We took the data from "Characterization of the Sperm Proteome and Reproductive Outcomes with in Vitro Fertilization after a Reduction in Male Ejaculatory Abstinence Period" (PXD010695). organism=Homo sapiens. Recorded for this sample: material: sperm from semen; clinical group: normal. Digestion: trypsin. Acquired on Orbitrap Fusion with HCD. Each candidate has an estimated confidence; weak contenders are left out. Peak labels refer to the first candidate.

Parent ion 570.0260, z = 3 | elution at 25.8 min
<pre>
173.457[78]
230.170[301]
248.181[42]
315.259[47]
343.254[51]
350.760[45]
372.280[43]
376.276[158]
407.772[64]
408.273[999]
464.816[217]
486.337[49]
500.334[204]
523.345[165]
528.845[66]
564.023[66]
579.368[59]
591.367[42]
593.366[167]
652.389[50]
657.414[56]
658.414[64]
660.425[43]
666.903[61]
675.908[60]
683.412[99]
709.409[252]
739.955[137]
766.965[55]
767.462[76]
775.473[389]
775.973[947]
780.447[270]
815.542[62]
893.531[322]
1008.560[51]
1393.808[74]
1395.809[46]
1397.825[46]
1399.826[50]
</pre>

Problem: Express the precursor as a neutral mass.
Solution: 1707.056 Da, from (m/z − 1.00728) × 3.

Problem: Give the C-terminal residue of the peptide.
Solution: K, lysine.

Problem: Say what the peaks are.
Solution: intact tag 230.170, a1+ 315.259, b1+ 343.254, b2++ 350.760, y1+ 376.276, b3++ 408.273, b4++ 464.816, b5++ 500.334, y2+ 523.345, b6++ 528.845, precursor-H2O+++ 564.023, b7++ 593.366, y3+ 652.389, int(K[TMT6plex]DIA) 657.414, b8++ 666.903, y8++ 683.412, y4+ 709.409, y5+ 780.447, b3+ 815.542, y6+ 893.531, y7+ 1008.560

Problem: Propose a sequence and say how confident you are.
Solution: [TMT6plex]-LK[TMT6plex]DIAGEFK[TMT6plex]
Confidence: 99%

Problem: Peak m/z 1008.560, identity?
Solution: The identity of the m/z 1008.560 peak is y7+: the last 7 residues (DIAGEFK), charge 1+.

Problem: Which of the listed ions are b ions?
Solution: b1, b2, b3, b4, b5, b6, b7 and b8.